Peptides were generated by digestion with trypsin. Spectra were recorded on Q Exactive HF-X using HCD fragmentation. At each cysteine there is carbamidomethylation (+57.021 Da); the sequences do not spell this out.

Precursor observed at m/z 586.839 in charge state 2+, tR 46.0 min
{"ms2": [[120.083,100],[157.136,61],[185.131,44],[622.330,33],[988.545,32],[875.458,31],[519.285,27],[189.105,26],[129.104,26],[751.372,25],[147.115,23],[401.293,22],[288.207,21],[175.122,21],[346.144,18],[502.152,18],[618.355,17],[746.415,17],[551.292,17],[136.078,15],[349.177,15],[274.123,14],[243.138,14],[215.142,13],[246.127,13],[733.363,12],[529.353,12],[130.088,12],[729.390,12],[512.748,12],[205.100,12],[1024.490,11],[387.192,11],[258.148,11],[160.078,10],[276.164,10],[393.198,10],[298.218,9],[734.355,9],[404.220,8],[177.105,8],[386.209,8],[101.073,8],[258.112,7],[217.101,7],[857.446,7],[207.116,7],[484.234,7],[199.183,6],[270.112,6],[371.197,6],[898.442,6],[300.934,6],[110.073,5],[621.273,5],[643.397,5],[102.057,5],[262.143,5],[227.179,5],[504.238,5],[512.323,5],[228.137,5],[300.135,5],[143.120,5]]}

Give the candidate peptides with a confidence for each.
ALLEQVGLSDK
Probability: 0.99

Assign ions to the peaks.
a2 at 157.136, b2 at 185.131, y9 at 988.545, y8 at 875.458, y5 at 519.285, y1-H2O at 129.104, y1 at 147.115, y6 at 618.355, y7 at 746.415, y3 at 349.177, y1-NH3 at 130.088, y7-NH3 at 729.390, int. GLS at 258.148, b3 at 298.218, Imm-Q at 101.073, y8-H2O at 857.446, int. LEQ at 371.197, Imm-E at 102.057, y2 at 262.143

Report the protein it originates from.
Amino acid ABC transporter ATP-binding protein (artR, A0A1D2KPF1, Brochothrix thermosphacta), residues 120 to 130.

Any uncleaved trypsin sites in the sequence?
No missed sites.